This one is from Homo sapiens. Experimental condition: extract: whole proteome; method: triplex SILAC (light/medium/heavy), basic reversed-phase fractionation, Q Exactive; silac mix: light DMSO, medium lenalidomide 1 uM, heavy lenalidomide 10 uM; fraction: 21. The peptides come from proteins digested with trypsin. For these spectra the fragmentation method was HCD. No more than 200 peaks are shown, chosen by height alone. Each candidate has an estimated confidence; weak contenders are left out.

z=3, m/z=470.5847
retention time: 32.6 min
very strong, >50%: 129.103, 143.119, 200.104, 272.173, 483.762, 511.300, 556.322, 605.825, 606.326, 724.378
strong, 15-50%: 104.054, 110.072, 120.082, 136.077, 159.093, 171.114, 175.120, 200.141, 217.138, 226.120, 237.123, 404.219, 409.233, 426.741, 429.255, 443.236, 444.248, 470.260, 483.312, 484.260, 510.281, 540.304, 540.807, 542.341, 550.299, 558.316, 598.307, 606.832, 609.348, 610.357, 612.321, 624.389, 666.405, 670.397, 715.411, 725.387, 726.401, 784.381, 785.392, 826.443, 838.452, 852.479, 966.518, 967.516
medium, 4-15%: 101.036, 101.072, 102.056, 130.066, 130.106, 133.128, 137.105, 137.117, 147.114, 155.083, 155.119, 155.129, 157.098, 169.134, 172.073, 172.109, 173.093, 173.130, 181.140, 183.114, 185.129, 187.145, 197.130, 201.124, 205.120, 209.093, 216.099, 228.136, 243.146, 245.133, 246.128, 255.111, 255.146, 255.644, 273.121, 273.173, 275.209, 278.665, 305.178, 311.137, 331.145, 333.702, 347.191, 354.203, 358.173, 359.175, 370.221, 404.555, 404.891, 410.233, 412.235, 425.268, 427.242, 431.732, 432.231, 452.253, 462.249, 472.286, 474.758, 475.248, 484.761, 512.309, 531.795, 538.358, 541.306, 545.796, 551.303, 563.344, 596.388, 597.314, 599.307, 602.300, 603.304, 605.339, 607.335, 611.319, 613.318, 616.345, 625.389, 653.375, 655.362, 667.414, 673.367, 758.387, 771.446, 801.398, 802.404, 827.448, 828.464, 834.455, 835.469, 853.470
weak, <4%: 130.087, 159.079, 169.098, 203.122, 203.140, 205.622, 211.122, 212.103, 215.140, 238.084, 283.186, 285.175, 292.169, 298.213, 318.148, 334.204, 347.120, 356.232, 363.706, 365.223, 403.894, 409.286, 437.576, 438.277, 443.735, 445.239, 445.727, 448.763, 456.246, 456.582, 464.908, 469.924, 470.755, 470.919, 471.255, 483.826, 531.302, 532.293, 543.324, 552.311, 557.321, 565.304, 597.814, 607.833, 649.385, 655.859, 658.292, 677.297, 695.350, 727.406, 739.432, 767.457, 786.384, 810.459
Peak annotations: 175.120 is y(1)+, 272.173 is y(2)+, 409.233 is y(3)+, 205.120 is y(3)++, 510.281 is y(4)+, 255.644 is y(4)++, 609.348 is y(5)+, 305.178 is y(5)++, 724.378 is y(6)+, 852.479 is y(7)+, 426.741 is y(7)++, 966.518 is y(8)+, 483.762 is y(8)++, 540.304 is y(9)++, 605.825 is y(10)++, 404.219 is y(10)+++, 655.362 is y(11)++, 101.036 is b(1)+, 200.104 is b(2)+, 331.145 is b(3)+, 801.398 is b(7)+, 255.146 is y(2)-NH3+, 834.455 is y(7)-H2O+, 474.758 is y(8)-H2O++, 475.248 is y(8)-NH3++, 531.302 is y(9)-H2O++, 531.795 is y(9)-NH3++, 597.314 is y(10)-NH3++, 172.109 is a(2)+, 464.908 is p-NH3+++, 356.232 is INK internal, 358.173 is NKD internal, 359.175 is MIN internal, 444.248 is KDVT internal, 104.054 is Imm-M, 110.072 is Imm-H, 205.622 is y(3)++ 13C, 404.555 is y(10)+++ 13C, 404.891 is y(10)+++ 13C2, 410.233 is y(3)+ 13C, 427.242 is y(7)++ 13C, 484.260 is y(8)++ 13C, 484.761 is y(8)++ 13C2, 532.293 is y(9)-NH3++ 13C, 540.807 is y(9)++ 13C, 541.306 is y(9)++ 13C2, 597.814 is y(10)-NH3++ 13C, 606.326 is y(10)++ 13C, 606.832 is y(10)++ 13C2, 607.335 is y(10)++ 13C3, 610.357 is y(5)+ 13C, 655.859 is y(11)++ 13C, 725.387 is y(6)+ 13C, 802.404 is b(7)+ 13C, 967.516 is y(8)+ 13C
Hits:
1. [+43.0058]-GVMINKDVTHPR [99%]
Modified residues: carbamylation on the N-terminus | Calculated monoisotopic mass: 1408.7245 Da | Precursor error: +5.5 ppm | Bonds covered: 11 of 11 | Source protein: T-complex protein 1 subunit gamma (CCT3, P49368) | Location: 217-228 | Neutral mass: 1408.732 Da